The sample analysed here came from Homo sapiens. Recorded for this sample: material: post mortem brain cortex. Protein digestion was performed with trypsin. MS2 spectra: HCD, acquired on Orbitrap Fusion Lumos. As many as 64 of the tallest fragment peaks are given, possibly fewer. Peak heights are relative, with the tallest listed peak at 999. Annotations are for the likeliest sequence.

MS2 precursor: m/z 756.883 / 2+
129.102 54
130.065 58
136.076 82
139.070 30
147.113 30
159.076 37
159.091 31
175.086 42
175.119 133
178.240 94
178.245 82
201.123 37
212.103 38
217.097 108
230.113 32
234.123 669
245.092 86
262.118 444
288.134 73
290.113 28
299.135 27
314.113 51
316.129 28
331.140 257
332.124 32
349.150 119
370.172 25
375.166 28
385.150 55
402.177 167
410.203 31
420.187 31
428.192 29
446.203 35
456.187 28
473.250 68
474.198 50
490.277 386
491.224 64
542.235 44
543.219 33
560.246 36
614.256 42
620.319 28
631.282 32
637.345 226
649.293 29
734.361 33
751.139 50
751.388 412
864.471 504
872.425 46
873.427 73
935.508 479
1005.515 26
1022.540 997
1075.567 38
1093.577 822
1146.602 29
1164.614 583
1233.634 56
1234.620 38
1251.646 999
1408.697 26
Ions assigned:
- 175.12: y1
- 490.28: y4
- 637.35: y5
- 751.39: y6
- 864.47: y7
- 935.51: y8
- 1022.54: y9
- 1093.58: y10
- 1164.61: y11
- 1251.65: y12
- 262.12: b2
- 349.15: b3
- 420.19: b4
- 491.22: b5
- 649.29: b7
- 473.25: y4-NH3
- 620.32: y5-NH3
- 734.36: y6-NH3
- 1005.52: y9-NH3
- 1075.57: y10-H2O
- 1146.60: y11-H2O
- 1233.63: y12-H2O
- 1234.62: y12-NH3
- 245.09: b2-NH3
- 331.14: b3-H2O
- 332.12: b3-NH3
- 402.18: b4-H2O
- 474.20: b5-NH3
- 560.25: b6-H2O
- 631.28: b7-H2O
- 234.12: a2
- 159.08: internal-SA
- 212.10: internal-SAA-H2O
- 230.11: internal-SAA
Match: NFSAASALNFPFAR [99%]
PTMs: none | Chemical formula: C70H101N19O19 | Matched intensity: 85% | Backbone bonds with an ion: 10 of 13 | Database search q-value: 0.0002 | Source protein: Microtubule-associated serine/threonine-protein kinase 3 (MAST3, O60307) | Observed mass: 1511.751 Da | Residues whose order the peaks leave open: N1-F2, P11-A13